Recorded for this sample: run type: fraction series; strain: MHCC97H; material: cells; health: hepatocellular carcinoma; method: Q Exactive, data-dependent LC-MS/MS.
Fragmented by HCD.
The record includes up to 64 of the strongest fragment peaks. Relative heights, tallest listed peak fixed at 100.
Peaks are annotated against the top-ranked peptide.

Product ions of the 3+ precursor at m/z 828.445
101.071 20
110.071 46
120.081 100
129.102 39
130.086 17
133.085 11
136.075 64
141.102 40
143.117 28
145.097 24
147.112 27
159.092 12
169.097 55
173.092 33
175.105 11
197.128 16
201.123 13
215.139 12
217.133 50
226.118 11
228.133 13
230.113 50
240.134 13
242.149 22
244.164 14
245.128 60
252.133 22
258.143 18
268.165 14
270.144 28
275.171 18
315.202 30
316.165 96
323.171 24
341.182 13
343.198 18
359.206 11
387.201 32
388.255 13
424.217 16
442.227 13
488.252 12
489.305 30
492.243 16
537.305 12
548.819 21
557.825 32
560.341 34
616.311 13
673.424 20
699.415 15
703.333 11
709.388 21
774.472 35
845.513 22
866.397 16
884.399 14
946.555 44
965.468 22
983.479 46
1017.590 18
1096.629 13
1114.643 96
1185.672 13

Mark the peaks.
immonium F 120.081 | int(PFA) 316.165 | y11 1114.643 | immonium Y 136.075 | int(PF) 245.128 | int(AP) 169.097 | int(PF-CO) 217.133 | b3 230.113 | b10 983.479 | y9 946.555 | int(AP-CO) 141.102 | y1-H2O 129.102 | y7 774.472 | y5 560.341 | b2 173.092 | y11^2+ 557.825 | int(PFAA) 387.201 | a4 315.202 | y4 489.305 | int(PAT) 270.144 | y1 147.112 | a2 145.097 | y8 845.513 | int(LQ) 242.149 | b10-H2O 965.468 | int(PAT-H2O) 252.133 | y11-H2O^2+ 548.819 | y6 673.424 | immonium Q 101.071 | b4 343.198 | y10 1017.590 | y2 275.171 | y2-NH3 258.143 | y1-NH3 130.086 | int(VP) 197.128 | b9-H2O 866.397 | y11-H2O 1096.629 | int(AAP) 240.134 | y3 388.255 | int(APAT) 341.182 | int(PATAT) 442.227 | y12 1185.672 | b7-H2O 616.311 | b5-H2O 488.252 | int(TI) 215.139 | b8-H2O 703.333

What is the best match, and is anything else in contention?
TAGIYGASYVPFAAPATATIATLQK
Match confidence: 99%

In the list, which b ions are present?
b2, b3, b4 and b10.

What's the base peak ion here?
For m/z 120.081, the assignment is immonium F: the immonium ion of phenylalanine.

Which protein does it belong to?
RNA-binding protein 47 (RBM47, A0AV96), residues 533 to 557.